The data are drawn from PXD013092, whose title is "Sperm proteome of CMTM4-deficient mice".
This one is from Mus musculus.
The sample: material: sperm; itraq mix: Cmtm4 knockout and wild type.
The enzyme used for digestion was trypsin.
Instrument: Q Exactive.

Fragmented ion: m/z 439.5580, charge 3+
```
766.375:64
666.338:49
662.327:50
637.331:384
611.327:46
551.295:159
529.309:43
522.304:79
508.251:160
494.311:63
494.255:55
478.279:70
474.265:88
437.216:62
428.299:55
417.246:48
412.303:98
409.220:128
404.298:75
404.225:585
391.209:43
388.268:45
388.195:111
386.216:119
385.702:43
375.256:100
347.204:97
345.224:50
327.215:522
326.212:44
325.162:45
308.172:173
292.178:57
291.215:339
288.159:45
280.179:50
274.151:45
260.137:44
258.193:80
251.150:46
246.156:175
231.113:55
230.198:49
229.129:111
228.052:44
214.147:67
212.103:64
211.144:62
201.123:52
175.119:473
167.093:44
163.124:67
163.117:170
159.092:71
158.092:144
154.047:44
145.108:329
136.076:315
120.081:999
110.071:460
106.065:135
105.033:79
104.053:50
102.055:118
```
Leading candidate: (itraq4)-YTLDEFGTAR (prob. 99%)
Precursor mass error: -0.6 ppm
Matched intensity: 54%
Backbone bonds with an ion: 9 of 9
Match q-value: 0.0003
Source protein: Conserved oligomeric Golgi complex subunit 6 (Cog6, Q8R3I3)
Species: Mus musculus
Order not shown by the fragments: none
Identified fragments: E immonium 102.055 | F immonium 120.081 | Y immonium 136.076 | tag ion 145.108 | y1-NH3 158.092 | y1 175.119 | y2-NH3 229.129 | y2 246.156 | a1 280.179 | b1 308.172 | y3 347.204 | y4-H2O 386.216 | b2-H2O 391.209 | y4 404.225 | b2 409.220 | a3 494.311 | b3 522.304 | y5 551.295 | b4 637.331 | y6-H2O 662.327 | b5 766.375